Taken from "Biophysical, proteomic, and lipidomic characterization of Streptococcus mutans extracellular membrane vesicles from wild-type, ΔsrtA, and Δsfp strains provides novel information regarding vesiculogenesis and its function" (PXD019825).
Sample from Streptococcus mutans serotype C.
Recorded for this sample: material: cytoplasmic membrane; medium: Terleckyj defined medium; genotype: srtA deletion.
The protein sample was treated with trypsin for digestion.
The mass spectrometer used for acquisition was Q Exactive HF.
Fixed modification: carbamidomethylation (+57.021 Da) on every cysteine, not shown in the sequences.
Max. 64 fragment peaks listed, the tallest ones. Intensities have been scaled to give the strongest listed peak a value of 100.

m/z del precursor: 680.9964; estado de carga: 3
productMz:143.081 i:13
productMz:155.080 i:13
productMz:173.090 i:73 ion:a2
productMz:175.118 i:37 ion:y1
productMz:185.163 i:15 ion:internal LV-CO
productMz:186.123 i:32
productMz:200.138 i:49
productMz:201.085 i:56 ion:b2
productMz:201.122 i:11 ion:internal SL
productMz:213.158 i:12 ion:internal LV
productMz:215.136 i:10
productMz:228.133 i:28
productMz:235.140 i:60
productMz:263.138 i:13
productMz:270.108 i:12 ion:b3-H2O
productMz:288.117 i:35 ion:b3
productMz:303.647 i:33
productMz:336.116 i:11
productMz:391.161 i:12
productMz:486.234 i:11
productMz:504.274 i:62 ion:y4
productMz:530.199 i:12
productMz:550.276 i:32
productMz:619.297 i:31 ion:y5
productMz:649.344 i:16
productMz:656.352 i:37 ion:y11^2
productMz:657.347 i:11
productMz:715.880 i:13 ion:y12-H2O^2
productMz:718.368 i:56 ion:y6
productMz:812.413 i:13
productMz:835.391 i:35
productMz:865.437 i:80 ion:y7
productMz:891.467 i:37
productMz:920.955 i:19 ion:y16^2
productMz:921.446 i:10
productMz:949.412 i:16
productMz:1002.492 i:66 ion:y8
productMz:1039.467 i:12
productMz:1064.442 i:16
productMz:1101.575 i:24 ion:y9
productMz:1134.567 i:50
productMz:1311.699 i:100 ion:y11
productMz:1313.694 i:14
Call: AESMSSHPLVHFVDSLER
Match confidence: very strong
Error: -3.0 ppm
Backbone bonds with an ion: 10 of 17
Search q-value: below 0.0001
Protein: ATP-dependent helicase/deoxyribonuclease subunit B (rexB, Q8DT75)
Protein positions: 358-375
Neutral mass: 2039.967 Da
Residues the ladder does not order: A1-E2, M4-H7, P8-L9, S15-E17